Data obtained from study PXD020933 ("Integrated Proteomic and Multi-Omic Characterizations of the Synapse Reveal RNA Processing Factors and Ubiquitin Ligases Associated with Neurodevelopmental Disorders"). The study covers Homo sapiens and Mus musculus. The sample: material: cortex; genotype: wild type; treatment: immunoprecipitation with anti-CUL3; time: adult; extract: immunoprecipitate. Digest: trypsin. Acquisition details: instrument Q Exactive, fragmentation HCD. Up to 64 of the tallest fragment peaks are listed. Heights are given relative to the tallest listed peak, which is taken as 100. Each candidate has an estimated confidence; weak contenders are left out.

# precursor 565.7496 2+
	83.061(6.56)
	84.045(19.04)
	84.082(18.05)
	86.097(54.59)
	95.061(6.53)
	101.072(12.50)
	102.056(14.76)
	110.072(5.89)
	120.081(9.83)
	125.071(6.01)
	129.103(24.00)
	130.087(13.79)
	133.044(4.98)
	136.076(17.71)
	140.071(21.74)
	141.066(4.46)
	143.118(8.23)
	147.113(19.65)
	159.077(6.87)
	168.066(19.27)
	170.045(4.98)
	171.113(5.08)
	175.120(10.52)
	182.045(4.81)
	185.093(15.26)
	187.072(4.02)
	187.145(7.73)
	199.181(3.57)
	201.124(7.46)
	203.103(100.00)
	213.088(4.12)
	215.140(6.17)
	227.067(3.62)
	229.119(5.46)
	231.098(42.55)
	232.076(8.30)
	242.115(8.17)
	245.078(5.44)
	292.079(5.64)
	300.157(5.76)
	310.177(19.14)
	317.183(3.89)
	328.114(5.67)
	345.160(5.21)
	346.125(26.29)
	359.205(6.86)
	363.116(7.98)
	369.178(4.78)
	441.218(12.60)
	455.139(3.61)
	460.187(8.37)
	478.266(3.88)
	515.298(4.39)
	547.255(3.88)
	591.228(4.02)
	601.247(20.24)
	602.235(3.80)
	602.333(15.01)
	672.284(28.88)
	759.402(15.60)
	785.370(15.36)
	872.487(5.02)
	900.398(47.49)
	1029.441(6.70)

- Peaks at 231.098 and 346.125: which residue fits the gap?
  It works out to 115.027, which fits aspartate (D) (residue mass 115.027).

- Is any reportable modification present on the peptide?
  Yes. Mods: carbamidomethylation on C6.

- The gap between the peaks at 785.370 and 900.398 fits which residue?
  Gap: 115.028 | Match: aspartate (D) | Residue mass: 115.027

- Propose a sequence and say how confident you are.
  TEDLAC(+57.02)MYK
Confidence in the match: 99%
Could also be: -

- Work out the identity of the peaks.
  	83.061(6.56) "?"
	84.045(19.04) "E-H2O immonium"
	84.082(18.05) "K-NH3 immonium"
	86.097(54.59) "L/I immonium"
	95.061(6.53) "?"
	101.072(12.50) "?"
	102.056(14.76) "E immonium"
	110.072(5.89) "?"
	120.081(9.83) "?"
	125.071(6.01) "?"
	129.103(24.00) "y1-H2O"
	130.087(13.79) "y1-NH3"
	133.044(4.98) "C(cam) immonium"
	136.076(17.71) "Y immonium"
	140.071(21.74) "?"
	141.066(4.46) "?"
	143.118(8.23) "?"
	147.113(19.65) "y1"
	159.077(6.87) "?"
	168.066(19.27) "?"
	170.045(4.98) "?"
	171.113(5.08) "?"
	175.120(10.52) "?"
	182.045(4.81) "?"
	185.093(15.26) "?"
	187.072(4.02) "?"
	187.145(7.73) "?"
	199.181(3.57) "?"
	201.124(7.46) "int. DL-CO"
	203.103(100.00) "a2"
	213.088(4.12) "b2-H2O"
	215.140(6.17) "?"
	227.067(3.62) "int. ED-H2O"
	229.119(5.46) "int. DL"
	231.098(42.55) "b2"
	232.076(8.30) "int. AC(+57.02)"
	242.115(8.17) "?"
	245.078(5.44) "int. ED"
	292.079(5.64) "int. C(+57.02)M"
	300.157(5.76) "int. DLA"
	310.177(19.14) "y2"
	317.183(3.89) "?"
	328.114(5.67) "b3-H2O"
	345.160(5.21) "int. LAC(+57.02)"
	346.125(26.29) "b3"
	359.205(6.86) "?"
	363.116(7.98) "int. AC(+57.02)M"
	369.178(4.78) "?"
	441.218(12.60) "y3"
	455.139(3.61) "int. C(+57.02)MY"
	460.187(8.37) "int. DLAC(+57.02)"
	478.266(3.88) "?"
	515.298(4.39) "?"
	547.255(3.88) "?"
	591.228(4.02) "?"
	601.247(20.24) "y4"
	602.235(3.80) "?"
	602.333(15.01) "?"
	672.284(28.88) "y5"
	759.402(15.60) "?"
	785.370(15.36) "y6"
	872.487(5.02) "?"
	900.398(47.49) "y7"
	1029.441(6.70) "y8"

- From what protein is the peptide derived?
  Cullin-3 (Cul3, Q9JLV5, Mus musculus), residues 293 to 301 (shared; other genes: 1).

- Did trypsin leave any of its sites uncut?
  No.